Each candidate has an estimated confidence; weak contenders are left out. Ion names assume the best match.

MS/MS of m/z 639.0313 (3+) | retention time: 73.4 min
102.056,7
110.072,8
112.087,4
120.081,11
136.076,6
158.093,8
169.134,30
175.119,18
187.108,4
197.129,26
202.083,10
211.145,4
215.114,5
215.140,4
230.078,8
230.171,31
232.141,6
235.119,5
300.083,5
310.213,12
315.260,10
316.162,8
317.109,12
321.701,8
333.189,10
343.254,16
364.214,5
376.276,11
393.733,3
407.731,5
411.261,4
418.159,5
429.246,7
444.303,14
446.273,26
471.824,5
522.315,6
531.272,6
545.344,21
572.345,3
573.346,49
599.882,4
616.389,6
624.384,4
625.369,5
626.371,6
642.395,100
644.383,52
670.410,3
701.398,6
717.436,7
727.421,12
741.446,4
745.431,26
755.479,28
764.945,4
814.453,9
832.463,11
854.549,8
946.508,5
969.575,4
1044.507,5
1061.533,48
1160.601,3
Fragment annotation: 102.06: immonium E | 112.09: immonium R-NH3 | 158.09: y1-NH3 | 169.13: int PV-CO | 175.12: y1 | 197.13: int PV | 202.08: int SN | 211.15: int LP | 215.11: y2-NH3 | 215.14: int LT | 230.08: int ND | 230.17: cleaved tag | 232.14: y2 | 310.21: int VLP | 315.26: a1 | 316.16: y3-NH3 | 317.11: int SND | 321.70: y6++ | 333.19: y3 | 343.25: b1 | 411.26: int PVLT | 418.16: int TSND | 429.25: y4-NH3 | 444.30: b2 | 446.27: y4 | 545.34: y5 | 573.35: b3 | 616.39: a4 | 624.38: y6-H2O | 625.37: y6-NH3 | 626.37: b4-H2O | 642.40: y6 | 644.38: b4 | 717.44: a5 | 727.42: b5-H2O | 745.43: b5 | 755.48: y7 | 814.45: b6-H2O | 832.46: b6 | 854.55: y8 | 946.51: b7 | 969.58: y9 | 1044.51: b8-NH3 | 1061.53: b8 | 1160.60: b9
Best hit: (tmt)-ITEATSNDVLPVLTGR, very strong
PTMs: a TMT 6/10/11-plex tag on the N-terminus
Mass error: +5.0 ppm
Explained intensity: 87%
Source protein: Type II inositol 3,4-bisphosphate 4-phosphatase (Inpp4b, Q6P1Y8)
Protein positions: 682-697
Measured neutral mass: 1914.072 Da
Order not fixed by the main ion series: none

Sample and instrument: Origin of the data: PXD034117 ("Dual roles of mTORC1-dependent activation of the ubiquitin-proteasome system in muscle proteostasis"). Sample origin: Mus musculus. Experimental condition: material: skeletal muscle. Proteolytic enzyme: trypsin. Measurements were performed with Q Exactive HF as the instrument.